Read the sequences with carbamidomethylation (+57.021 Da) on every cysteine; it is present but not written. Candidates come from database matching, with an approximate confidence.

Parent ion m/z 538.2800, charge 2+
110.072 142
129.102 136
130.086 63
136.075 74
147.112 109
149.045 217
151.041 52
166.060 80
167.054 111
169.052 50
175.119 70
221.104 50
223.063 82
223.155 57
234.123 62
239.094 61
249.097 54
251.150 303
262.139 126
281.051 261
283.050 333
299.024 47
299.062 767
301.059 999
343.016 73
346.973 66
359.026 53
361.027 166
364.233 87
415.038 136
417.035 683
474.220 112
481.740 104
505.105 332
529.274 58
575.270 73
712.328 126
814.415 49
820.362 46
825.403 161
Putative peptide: IHIHTPDDK
Certainty: near certain, 99%
Molecular formula: C47H74N14O15
Theoretical neutral mass: 1074.5458 Da
Explained intensity: 26%
Backbone bonds with an ion: 7 of 8
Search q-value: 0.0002
From protein: Fe3+-citrate ABC transporter substrate-binding protein (VC_2212, H9L4T3)
Residues: 88-96
Precursor neutral mass: 1074.545 Da
Fragment annotation:
  110.072 immonium H
  129.102 y1-H2O
  130.086 y1-NH3
  147.112 y1
  223.155 a2
  251.150 b2
  262.139 y2
  364.233 b3
  474.220 y4
  481.740 y8++
  529.274 precursor-H2O++
  575.270 y5
  712.328 y6
  814.415 b7
  825.403 y7

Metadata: Species of origin: Vibrio cholerae O1 biovar El Tor str. N16961. Experimental condition: strain: N16961; material: membrane fraction; fraction: gel band 10. Proteins were proteolysed with trypsin. MS/MS acquired on Orbitrap Fusion Lumos.